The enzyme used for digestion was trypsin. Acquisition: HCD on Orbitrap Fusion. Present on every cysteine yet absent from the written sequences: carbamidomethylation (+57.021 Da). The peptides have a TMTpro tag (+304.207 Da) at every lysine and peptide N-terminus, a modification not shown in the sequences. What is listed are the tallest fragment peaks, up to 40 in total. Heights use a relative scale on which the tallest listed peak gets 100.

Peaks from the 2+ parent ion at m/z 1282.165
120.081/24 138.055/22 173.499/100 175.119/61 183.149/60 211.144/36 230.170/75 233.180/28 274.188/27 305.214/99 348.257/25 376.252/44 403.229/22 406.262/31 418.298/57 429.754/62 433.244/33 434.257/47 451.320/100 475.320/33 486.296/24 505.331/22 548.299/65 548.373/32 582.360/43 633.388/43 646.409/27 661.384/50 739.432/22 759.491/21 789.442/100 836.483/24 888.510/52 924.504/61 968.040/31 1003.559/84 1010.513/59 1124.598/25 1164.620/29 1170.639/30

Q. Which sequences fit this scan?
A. ENIQVFEFELPSEDMK (99%)

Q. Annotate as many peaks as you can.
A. 451.320 is y1+; 789.442 is b4+; 305.214 is intact tag; 548.299 is b2+; 1010.513 is y6+; 888.510 is b5+; 661.384 is b3+; 434.257 is b1+; 582.360 is y2+; 633.388 is a3+; 406.262 is a1+; 1164.620 is b7+; 120.081 is F immonium

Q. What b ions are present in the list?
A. b1, b2, b3, b4, b5 and b7.

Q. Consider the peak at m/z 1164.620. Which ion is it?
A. Ion b7+ is the peak at m/z 1164.620: the first 7 residues (ENIQVFE), charge 1+.